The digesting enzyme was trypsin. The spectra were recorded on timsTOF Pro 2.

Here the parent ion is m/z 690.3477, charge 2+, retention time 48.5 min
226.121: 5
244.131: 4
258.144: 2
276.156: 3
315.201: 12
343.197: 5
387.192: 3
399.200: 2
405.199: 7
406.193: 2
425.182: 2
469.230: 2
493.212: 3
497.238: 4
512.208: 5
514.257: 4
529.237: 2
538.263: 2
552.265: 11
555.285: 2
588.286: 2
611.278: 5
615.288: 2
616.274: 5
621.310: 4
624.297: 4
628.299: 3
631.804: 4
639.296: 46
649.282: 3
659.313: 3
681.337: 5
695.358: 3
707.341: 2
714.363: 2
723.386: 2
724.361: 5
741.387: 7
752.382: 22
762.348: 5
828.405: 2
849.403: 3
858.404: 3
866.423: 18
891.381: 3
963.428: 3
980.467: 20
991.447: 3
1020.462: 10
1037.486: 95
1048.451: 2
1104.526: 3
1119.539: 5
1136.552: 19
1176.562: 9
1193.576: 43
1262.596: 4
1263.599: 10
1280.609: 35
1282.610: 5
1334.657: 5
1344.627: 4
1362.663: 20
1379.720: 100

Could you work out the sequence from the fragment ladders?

The precursor has m/z 690.3477 and charge 2+, which gives a neutral mass of 1378.681 Da.

y series, reading in from the C-terminus, initial value water plus a proton (19.018):
y2 276.156: +257.138 = a gap (could be E + K, or R + T, in either order)
y3 405.199: +129.043 = E
y4 552.265: +147.066 = F
y5 639.296: +87.031 = S
y6 752.382: +113.086 = L/I
y7 866.423: +114.041 = N
y8 980.467: +114.044 = N
y9 1037.486: +57.019 = G
y10 1136.552: +99.066 = V
y11 1193.576: +57.024 = G
y12 1280.609: +87.033 = S
From: last y ion; to: whole peptide (MH+); difference: 99.08 = V

b series from the N-terminal end, starting value H+ (1.007):
b? 244.131: +243.124 = a gap (could be D + K, or R + S, in either order)
b? 343.197: +99.066 = V
b? 514.257: +171.060 = a gap (could be G + N, in either order)
b? 628.299: +114.042 = N
b? 741.387: +113.088 = L/I
b? 1104.526: +363.139 = a gap, left open
MH+ - H2O - last b ion: 257.15 = a gap (could be E + K, or R + T, in either order)

Combined: VSGVGNNLSFE<257.138>. These steps give only the mass of each gap. Mass does not tell L from I, so L stands for either.

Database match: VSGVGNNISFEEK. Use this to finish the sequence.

257.138 = EK (calculated 257.138)
Total: 1378.673 Da calculated, 1378.681 Da from the precursor.

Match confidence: 0.99
Fragment assignments: 276.156 (y2), 405.199 (y3), 552.265 (y4), 639.296 (y5), 752.382 (y6), 866.423 (y7), 980.467 (y8), 1037.486 (y9), 1136.552 (y10), 1193.576 (y11), 1280.609 (y12), 244.131 (b3), 343.197 (b4), 514.257 (b6), 628.299 (b7), 741.387 (b8), 1104.526 (b11), 258.144 (y2-H2O), 849.403 (y7-NH3), 963.428 (y8-NH3), 1020.462 (y9-NH3), 1119.539 (y10-NH3), 1176.562 (y11-NH3), 588.286 (y11-H2O++), 1262.596 (y12-H2O), 631.804 (y12-H2O++), 226.121 (b3-H2O), 497.238 (b6-NH3), 611.278 (b7-NH3), 724.361 (b8-NH3), 315.201 (a4), 681.337 (precursor-H2O++), 399.200 (internal-GNNI)